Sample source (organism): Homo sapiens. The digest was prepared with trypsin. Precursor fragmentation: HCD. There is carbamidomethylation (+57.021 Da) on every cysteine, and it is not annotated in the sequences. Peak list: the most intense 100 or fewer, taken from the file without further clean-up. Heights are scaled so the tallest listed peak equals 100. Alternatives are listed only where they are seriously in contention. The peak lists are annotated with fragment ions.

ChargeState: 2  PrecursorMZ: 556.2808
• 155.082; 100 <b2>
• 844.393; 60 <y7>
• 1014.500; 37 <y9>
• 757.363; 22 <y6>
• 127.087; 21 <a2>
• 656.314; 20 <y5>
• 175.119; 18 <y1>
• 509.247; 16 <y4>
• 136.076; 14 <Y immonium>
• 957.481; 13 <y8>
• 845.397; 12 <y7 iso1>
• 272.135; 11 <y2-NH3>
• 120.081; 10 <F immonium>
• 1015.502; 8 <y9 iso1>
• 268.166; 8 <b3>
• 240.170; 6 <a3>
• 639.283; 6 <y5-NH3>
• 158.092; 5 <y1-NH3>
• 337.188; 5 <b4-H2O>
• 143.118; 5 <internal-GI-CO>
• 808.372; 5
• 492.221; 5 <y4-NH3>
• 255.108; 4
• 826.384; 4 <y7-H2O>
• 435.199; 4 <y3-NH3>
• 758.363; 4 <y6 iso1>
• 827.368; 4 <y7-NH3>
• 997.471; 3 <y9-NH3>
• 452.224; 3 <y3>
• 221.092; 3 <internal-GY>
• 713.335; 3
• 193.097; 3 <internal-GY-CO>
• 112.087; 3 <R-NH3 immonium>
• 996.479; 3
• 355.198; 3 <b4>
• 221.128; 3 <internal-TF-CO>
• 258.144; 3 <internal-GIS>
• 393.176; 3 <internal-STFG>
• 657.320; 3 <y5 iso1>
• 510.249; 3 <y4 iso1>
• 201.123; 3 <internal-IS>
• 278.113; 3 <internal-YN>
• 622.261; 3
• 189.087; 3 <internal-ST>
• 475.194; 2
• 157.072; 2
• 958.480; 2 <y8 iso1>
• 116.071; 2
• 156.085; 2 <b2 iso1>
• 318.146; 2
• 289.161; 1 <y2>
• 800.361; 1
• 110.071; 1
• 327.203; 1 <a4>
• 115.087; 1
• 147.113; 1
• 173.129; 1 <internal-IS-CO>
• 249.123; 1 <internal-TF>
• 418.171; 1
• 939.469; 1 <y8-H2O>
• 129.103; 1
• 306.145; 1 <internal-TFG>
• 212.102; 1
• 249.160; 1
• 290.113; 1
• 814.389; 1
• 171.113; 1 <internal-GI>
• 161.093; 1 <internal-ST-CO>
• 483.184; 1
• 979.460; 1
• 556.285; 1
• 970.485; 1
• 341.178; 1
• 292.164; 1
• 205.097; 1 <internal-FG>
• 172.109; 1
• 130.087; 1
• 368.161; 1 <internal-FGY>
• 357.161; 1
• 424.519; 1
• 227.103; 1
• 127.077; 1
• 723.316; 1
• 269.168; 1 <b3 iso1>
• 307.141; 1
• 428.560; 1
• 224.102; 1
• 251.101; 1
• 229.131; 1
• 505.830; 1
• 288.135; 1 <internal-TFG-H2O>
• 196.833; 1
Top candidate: PGISTFGYNR
Certainty: 0.99
Mods: none
Monoisotopic mass: 1110.5458 Da
Error: +1.1 ppm
Bond coverage: 9 of 9
Stretches of unproven order: none